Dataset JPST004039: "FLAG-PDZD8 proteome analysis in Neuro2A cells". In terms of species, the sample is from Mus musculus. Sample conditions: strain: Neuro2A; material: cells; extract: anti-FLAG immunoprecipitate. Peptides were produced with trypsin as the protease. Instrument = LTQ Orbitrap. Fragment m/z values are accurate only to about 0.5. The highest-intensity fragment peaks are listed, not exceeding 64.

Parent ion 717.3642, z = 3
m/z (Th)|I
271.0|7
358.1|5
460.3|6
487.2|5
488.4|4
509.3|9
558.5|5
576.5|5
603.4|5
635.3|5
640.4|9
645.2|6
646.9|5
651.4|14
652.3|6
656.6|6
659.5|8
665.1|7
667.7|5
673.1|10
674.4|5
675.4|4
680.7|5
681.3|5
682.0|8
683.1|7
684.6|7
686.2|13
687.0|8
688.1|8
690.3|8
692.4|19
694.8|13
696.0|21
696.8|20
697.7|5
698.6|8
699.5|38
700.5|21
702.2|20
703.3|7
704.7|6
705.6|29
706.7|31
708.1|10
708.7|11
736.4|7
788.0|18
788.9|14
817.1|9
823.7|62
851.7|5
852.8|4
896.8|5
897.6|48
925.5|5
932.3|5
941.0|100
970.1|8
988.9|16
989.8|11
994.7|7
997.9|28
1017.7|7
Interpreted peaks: 271.0 (b2), 358.1 (b3), 487.2 (b4-H2O), 509.3 (y10^2), 576.5 (b5), 651.4 (y12^2), 659.5 (b11^2), 705.6 (y7), 708.1 (y13^2), 736.4 (b6), 788.0 (y14^2), 823.7 (y15^2), 997.9 (y18^2), 1017.7 (y10)
Shortlist:
- (cam)-VNSFAC(cam)LRQPSQGPTFGVK, 0.85
- other, 0.15
Modifications: carbamidomethylation on the N-terminus and carbamidomethylation on C6; Molecular formula: C94H148N28O28S; Theoretical neutral mass: 2149.0739 Da; Precursor error: -1.4 ppm; Intensity explained: 26%; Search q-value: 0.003; Source protein: Monofunctional C1-tetrahydrofolate synthase, mitochondrial (Mthfd1l, Q3V3R1); Location: 445-463; Organism: Mus musculus; Measured neutral mass: 2149.071 Da